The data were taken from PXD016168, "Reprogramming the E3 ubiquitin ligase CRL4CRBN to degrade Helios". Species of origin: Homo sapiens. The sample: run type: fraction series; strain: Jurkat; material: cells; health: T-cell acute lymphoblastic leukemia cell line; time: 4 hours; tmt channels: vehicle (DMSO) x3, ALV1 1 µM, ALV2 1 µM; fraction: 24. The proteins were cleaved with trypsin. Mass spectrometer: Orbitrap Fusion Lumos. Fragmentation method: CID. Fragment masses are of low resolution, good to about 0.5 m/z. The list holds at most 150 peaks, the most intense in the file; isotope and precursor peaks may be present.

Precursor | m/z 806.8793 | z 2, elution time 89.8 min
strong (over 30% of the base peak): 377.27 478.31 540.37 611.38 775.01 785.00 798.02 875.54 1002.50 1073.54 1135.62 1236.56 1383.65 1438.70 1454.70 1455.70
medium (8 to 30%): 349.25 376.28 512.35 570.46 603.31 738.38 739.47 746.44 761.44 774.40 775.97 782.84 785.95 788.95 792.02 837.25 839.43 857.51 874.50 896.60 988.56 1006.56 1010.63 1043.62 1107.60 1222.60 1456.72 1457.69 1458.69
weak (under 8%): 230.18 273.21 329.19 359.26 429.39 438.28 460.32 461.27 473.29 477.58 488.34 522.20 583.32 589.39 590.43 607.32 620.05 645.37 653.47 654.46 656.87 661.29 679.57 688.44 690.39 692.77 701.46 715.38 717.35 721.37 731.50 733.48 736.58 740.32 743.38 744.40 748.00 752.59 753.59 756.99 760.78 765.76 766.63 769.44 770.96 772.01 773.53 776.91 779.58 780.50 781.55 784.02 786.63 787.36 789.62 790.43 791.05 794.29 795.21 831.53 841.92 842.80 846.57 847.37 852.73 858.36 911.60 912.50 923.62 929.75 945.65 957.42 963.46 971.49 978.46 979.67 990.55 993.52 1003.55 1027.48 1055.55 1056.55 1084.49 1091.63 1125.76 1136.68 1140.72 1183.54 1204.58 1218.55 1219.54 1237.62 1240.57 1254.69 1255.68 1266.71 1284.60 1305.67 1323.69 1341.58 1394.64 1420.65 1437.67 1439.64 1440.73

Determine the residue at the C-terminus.
Arginine (R)

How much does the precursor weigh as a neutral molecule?
1611.744 Da, calculated as (m/z − 1.00728) × 2.

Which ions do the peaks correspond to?
y4 478.31, y5 +E 607.32, y6 +M 738.38, y7 +T 839.43, y8 +Y 1002.50, y9 +A 1073.54, y10 +Y 1236.56, b1 +[+229.1629]-F 377.27, b2 +Y 540.37, b3 +A 611.38, b4 +Y 774.40, b5 +T 875.54, b6 +M 1006.56, b7 +E 1135.62, b8 +S 1222.60, b9 +T 1323.69, b10 +D 1438.70, y2-NH3 273.21, y4-H2O 460.32, y4-NH3 461.27, y5-H2O 589.39, y6-NH3 721.37, y9-H2O 1055.55, y10-H2O 1218.55, b5-H2O 857.51, b6-H2O 988.56, b8-H2O 1204.58, b9-H2O 1305.67, b10-H2O 1420.65, a1 349.25, a2 512.35, a3 583.32, a4 746.44, a7 1107.60, prec-H2O²⁺ 798.02, b5-H2O iso1 858.36, y8 iso1 1003.55, b7 iso1 1136.68, y10 iso1 1237.62, b10 iso1 1439.64

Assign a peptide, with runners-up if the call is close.
[+229.1629]-FYAYTMESTDR, 99%

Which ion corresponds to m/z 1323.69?
The peak at m/z 1323.69 is b9: the first 9 residues (FYAYTMEST), charge 1+.